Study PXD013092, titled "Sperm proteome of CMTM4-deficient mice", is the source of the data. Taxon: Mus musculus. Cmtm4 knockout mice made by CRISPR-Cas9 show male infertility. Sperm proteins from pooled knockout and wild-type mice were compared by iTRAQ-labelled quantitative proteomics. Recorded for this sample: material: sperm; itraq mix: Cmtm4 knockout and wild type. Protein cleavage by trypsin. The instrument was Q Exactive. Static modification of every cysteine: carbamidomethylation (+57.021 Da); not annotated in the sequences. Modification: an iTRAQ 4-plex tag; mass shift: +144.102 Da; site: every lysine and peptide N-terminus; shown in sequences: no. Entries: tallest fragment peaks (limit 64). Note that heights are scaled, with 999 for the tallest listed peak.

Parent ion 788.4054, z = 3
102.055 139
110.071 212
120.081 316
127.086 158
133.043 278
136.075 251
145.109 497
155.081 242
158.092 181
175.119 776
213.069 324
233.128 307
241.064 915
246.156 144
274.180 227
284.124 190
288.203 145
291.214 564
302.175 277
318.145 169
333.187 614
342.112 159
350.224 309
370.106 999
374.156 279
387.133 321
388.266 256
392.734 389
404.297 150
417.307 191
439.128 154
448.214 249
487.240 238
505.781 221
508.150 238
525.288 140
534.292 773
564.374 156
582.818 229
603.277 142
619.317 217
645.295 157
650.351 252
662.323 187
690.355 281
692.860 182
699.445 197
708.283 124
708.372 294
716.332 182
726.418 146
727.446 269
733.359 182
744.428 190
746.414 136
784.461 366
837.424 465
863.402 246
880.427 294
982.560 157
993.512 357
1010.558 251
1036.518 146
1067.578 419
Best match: KFYGPEGPYGVFAGR(cit)DASR
Confidence in the match: 90%
Other possibilities: n/a
Elemental formula: C103[13C]6H159N27[15N]2O30; Theoretical neutral mass: 2362.1950 Da; Precursor mass error: -0.3 ppm; Explained intensity: 50%; Bond coverage: 14 of 18; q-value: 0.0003; Source protein: Membrane-associated progesterone receptor component 1 (Pgrmc1, O55022); Observed mass: 2362.194 Da; Stretches of unproven order: Y3-G4, P5-E6, G14-R15, A17-S18
Fragment ions: 175.119 y1 | 534.292 b7++ | 333.187 y3 | 145.109 cleaved tag | 1067.578 b7 | 392.734 b4++ | 784.461 b4 | 120.081 imm. F | 880.427 y8 | 136.075 imm. Y | 1010.558 b6 | 448.214 y4 | 863.402 y8-NH3 | 155.081 internal GP | 582.818 b8++ | 274.180 b2-NH3++ | 505.781 b6++ | 699.445 a3 | 417.307 b1 | 284.124 internal GPE | 662.323 y6 | 716.332 y7-NH3 | 733.359 y7 | 692.860 b10++ | 158.092 y1-NH3 | 318.145 internal YGP | 127.086 internal GP-CO | 982.560 a6 | 645.295 y6-NH3 | 564.374 b2 | 1036.518 y10 | 525.288 b7-H2O++ | 102.055 imm. E